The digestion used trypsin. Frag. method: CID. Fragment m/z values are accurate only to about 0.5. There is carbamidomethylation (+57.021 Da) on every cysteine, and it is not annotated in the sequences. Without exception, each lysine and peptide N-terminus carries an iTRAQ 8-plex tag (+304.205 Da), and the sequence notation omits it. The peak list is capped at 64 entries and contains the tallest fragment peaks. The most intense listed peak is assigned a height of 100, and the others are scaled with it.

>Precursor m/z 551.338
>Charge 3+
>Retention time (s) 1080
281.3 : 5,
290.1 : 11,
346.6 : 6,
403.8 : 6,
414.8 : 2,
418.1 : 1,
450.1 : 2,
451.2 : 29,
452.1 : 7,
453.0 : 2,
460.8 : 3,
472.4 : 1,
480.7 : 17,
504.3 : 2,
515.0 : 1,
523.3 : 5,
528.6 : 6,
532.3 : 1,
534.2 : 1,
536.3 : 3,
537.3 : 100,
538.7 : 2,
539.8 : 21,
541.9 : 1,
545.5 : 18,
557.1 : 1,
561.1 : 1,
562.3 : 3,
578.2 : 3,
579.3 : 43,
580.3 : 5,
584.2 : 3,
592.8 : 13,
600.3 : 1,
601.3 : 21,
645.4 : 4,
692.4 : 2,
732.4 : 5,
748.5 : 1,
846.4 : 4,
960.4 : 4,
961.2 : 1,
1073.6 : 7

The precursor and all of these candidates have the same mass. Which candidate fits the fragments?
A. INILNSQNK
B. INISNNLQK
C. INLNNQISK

INISNNLQK, listed as B. Compare the matched b and y ions: 6 for A, 16 for B and 7 for C.

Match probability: 99%
Fragment matches:
mz,ion
451.2,y1+
579.3,y2+
290.1,y2++
692.4,y3+
346.6,y3++
403.8,y4++
460.8,y5++
645.4,b3+
732.4,b4+
846.4,b5+
960.4,b6+
480.7,b6++
1073.6,b7+
537.3,b7++
601.3,b8++
562.3,y2-NH3+
592.8,b8-H2O++ or b8-NH3++
545.5,parent-H2O+++
452.1,y1+ iso1
580.3,y2+ iso1
961.2,b6+ iso1